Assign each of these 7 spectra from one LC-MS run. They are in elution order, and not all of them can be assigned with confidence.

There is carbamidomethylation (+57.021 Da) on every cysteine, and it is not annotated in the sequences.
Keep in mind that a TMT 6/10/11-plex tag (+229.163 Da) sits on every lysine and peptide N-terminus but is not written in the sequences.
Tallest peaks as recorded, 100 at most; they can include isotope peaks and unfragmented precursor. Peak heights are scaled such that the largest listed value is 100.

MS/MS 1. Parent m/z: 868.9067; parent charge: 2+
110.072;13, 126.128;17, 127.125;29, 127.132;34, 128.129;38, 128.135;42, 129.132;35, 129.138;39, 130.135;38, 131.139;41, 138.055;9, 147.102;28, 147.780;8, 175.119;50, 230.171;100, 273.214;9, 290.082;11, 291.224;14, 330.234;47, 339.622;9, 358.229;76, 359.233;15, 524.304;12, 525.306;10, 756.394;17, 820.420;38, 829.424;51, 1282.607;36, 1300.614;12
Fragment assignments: none
Putative IDs: unknown

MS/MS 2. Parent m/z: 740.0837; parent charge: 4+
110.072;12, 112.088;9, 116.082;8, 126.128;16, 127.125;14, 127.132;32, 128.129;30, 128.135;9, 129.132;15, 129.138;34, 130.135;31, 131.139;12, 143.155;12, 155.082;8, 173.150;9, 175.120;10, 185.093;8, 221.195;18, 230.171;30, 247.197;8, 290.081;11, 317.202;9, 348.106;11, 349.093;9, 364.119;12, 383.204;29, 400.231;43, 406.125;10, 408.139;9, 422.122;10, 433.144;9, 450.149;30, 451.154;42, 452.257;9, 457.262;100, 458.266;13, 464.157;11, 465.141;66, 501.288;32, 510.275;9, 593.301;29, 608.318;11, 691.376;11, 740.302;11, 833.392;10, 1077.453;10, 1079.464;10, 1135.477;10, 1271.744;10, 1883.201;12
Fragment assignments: none
Putative IDs: unknown

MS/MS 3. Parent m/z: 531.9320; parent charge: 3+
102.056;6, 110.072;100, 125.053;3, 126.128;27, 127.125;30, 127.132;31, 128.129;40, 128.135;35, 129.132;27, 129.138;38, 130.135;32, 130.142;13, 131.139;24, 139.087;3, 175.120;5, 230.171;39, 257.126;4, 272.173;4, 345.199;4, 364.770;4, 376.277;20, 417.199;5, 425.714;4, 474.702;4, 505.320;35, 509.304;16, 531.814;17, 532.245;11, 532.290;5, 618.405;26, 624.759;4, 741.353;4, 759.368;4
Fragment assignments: none
Putative IDs: unidentified

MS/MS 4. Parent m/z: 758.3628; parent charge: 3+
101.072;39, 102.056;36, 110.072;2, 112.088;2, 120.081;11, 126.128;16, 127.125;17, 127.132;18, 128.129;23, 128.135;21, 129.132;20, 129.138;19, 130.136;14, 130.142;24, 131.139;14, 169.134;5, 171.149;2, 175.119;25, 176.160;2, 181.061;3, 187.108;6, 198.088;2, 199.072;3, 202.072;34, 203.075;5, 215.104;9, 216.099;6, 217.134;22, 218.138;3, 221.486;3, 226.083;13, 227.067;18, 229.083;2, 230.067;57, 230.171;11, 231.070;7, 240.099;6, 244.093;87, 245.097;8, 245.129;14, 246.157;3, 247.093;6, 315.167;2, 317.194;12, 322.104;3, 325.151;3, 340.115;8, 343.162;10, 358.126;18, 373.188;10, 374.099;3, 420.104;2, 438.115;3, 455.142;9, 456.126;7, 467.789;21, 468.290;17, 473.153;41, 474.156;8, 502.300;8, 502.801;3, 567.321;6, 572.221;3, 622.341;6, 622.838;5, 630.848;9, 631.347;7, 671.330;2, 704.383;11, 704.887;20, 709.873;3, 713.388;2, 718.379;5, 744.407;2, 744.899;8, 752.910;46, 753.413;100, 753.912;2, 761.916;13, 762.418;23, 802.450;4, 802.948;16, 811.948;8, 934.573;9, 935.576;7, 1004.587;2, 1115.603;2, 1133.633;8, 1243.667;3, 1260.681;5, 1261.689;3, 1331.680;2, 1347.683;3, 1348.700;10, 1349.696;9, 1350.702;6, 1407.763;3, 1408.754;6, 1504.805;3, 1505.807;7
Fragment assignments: none
Putative IDs: no peptide assigned

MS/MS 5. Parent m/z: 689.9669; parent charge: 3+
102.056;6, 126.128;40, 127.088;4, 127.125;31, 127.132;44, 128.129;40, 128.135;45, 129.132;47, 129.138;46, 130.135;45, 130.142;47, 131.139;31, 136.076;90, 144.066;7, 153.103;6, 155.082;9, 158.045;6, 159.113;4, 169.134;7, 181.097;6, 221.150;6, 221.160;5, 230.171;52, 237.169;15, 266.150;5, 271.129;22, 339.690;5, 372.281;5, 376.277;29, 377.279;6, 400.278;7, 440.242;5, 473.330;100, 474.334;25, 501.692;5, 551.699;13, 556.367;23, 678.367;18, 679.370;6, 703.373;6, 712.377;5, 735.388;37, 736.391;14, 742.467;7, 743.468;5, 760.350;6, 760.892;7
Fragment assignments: none
Putative IDs: no reliable match

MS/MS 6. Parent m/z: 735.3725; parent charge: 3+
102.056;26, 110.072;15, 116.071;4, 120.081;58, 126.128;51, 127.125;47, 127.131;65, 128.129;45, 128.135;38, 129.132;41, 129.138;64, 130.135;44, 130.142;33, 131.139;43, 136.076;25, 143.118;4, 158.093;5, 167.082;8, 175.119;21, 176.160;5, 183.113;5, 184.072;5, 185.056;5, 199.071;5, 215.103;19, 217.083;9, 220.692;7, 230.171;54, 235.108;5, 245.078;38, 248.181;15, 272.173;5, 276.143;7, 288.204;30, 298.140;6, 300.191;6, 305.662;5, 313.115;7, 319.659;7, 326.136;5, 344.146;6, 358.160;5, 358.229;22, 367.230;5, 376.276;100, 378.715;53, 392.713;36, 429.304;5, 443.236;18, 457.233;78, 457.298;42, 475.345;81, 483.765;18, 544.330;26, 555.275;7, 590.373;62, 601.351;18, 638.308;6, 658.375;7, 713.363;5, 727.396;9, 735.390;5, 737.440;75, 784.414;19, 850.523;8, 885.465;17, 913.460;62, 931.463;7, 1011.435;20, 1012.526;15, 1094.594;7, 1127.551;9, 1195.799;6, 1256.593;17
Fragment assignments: none
Putative IDs: unidentified

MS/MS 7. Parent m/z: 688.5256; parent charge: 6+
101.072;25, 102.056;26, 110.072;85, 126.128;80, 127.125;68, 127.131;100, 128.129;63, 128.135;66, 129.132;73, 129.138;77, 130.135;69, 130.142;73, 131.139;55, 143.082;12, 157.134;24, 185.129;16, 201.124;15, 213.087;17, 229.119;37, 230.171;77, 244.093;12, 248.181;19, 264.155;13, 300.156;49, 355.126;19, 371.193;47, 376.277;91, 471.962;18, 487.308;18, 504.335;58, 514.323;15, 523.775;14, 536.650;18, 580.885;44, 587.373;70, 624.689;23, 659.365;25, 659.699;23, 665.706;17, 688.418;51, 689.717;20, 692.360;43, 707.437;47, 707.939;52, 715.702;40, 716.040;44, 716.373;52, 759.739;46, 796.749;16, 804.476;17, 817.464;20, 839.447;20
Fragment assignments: none
Putative IDs: unidentified

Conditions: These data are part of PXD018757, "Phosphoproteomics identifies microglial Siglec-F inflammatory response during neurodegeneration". Organism: Mus musculus. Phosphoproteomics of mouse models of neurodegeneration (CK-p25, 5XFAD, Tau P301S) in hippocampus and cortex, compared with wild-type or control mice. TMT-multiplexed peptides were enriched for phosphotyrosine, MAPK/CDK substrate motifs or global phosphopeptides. Digestion: trypsin. Note that fragmentation was by HCD.